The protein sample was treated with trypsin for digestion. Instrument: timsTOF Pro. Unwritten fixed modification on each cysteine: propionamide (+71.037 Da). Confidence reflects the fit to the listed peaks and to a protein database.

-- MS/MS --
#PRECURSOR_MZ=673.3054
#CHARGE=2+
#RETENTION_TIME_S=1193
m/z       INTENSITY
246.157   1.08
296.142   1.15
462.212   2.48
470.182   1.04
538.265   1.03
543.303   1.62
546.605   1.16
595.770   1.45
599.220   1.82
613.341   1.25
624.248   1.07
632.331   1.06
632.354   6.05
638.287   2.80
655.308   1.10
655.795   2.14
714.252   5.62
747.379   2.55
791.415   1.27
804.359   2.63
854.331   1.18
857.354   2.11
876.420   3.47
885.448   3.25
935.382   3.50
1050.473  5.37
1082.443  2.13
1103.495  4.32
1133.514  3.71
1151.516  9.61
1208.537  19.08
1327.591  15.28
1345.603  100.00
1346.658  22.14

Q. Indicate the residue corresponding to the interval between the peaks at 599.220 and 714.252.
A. The spacing comes out at 115.032. That corresponds to aspartate (D), residue mass 115.027.

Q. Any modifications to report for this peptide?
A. No, there is none to report.

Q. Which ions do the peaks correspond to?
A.
mz,ion
246.157,y2
632.354,y5
747.379,y6
876.420,y7
1050.473,y8
1151.516,y9
1208.537,y10
470.182,b4
599.220,b5
714.252,b6
1133.514,y9-H2O
595.770,y10-H2O^2
1082.443,b9-H2O
1345.603,precursor

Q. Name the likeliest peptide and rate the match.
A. HGTCEDCVLAR
Conf.: secure, 99%